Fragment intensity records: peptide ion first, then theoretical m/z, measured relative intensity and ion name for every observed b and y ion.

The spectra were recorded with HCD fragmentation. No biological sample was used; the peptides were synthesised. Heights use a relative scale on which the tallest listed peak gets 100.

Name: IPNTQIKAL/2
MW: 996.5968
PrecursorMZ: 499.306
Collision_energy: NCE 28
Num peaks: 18
132.102 5 y1
203.139 11 y2
211.144 6 b2
325.187 2 b3
331.234 8 y3
398.240 2 b7++
426.235 1 b4
433.758 19 b8++
442.764 100 y8++
444.318 3 y4
554.293 12 b5
572.377 2 y5
667.377 8 b6
673.424 6 y6
787.467 11 y7
795.472 4 b7
866.509 2 b8
884.520 16 y8

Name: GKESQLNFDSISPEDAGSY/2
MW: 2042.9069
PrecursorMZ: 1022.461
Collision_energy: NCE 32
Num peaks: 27
182.081 53 y1
186.124 14 b2
269.113 47 y2
315.166 11 b3
326.135 15 y3
397.172 7 y4
402.198 10 b4
512.199 13 y5
530.257 14 b5
641.241 3 y6
643.341 30 b6
653.817 2 b12++
738.294 100 y7
757.384 17 b7
824.378 2 b15++
825.326 39 y8
888.408 5 b17++
904.452 14 b8
938.410 2 y9
1019.479 18 b9
1025.442 1 y10
1106.511 10 b10
1219.595 25 b11
1306.627 34 b12
1532.723 4 b14
1647.750 3 b15
1718.787 1 b16

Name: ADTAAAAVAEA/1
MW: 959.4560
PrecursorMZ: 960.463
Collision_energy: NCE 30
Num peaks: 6
288.119 16 b3
359.156 23 b4
430.193 48 b5
501.230 94 b6
572.267 100 b7
671.336 46 b8

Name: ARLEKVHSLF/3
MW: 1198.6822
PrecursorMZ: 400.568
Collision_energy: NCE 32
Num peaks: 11
166.086 100 y1
228.146 10 b2
279.170 5 y2
341.230 6 b3
417.751 62 b7++
461.267 58 b8++
470.272 20 b4
517.809 17 b9++
598.367 14 b5
697.436 7 b6
834.494 3 b7

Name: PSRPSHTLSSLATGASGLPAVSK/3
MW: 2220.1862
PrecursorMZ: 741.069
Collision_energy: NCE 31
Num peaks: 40
147.113 5 y1
185.092 3 b2
234.145 21 y2
331.672 8 b6++
333.213 9 y3
341.193 9 b3
382.196 37 b7++
404.250 3 y4
438.738 38 b8++
482.254 37 b9++
501.303 100 y5
525.770 58 b10++
582.312 36 b11++
614.387 6 y6
617.831 53 b12++
662.337 16 b6
668.354 15 b13++
671.409 24 y7
696.865 15 b14++
732.384 14 b15++
758.441 39 y8
763.385 8 b7
775.900 6 b16++
804.410 9 b17++
829.478 21 y9
860.952 9 b18++
876.469 10 b8
886.499 52 y10
909.479 1 b19++
944.997 2 b20++
963.501 5 b9
987.547 49 y11
1050.533 6 b10
1058.584 33 y12
1163.617 7 b11
1171.668 4 y13
1234.654 9 b12
1258.700 4 y14
1345.732 4 y15
1720.898 1 b18

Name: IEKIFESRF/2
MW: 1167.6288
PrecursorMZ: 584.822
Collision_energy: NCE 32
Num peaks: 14
243.134 14 b2
322.187 1 y2
371.229 12 b3
409.219 24 y3
463.758 31 y7++
484.313 16 b4
502.282 1 b8++
528.280 8 y8++
538.262 23 y4
631.381 1 b5
685.330 100 y5
798.414 75 y6
926.509 35 y7
1055.552 11 y8